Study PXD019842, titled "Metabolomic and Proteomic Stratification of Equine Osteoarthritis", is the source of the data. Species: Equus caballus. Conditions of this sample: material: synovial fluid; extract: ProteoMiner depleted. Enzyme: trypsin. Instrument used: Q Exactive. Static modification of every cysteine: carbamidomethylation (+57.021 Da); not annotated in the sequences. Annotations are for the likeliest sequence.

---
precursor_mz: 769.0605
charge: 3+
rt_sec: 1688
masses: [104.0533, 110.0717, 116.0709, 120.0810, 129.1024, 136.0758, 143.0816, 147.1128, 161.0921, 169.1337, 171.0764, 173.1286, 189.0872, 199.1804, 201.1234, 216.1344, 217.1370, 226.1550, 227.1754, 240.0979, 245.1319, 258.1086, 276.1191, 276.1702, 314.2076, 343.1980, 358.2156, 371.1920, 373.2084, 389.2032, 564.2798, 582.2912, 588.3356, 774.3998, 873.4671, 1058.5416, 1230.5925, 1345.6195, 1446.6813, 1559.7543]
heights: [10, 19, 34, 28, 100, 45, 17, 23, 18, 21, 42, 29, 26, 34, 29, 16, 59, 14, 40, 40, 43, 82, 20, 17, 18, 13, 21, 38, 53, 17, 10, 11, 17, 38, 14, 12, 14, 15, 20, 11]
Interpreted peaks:
y(1): 147.11
y(3): 373.21
y(5): 588.34
y(7): 774.40
y(8): 873.47
y(10): 1058.54
y(12): 1230.59
y(13): 1345.62
y(14): 1446.68
y(15): 1559.75
b(2): 189.09
b(3): 276.12
b(4): 389.20
y(1)-H2O: 129.10
b(2)-H2O: 171.08
b(3)-H2O: 258.11
b(4)-H2O: 371.19
a(2): 161.09
int. SI-CO: 173.13
int. II-CO: 199.18
int. SI: 201.12
int. SK: 216.13
int. IM-CO: 217.14
int. KP: 226.16
int. II: 227.18
int. IM: 245.13
int. SII: 314.21
int. IIM: 358.22
immonium M: 104.05
Shortlist:
1) STSIIIMLTDGDANVGESKPEK	secure, 99%
Modified residues: none
Chemical formula: C97H165N25O37S
Monoisotopic mass: 2304.1519 Da
Precursor error: +3.4 ppm
Matched intensity: 77%
Cleavages seen: 13 of 21
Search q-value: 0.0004
Protein's organism: Equus caballus
Residues the ladder does not order: S1-T2, I5-M7, G11-D12, A13-N14, G16-E17, S18-K19, P20-E21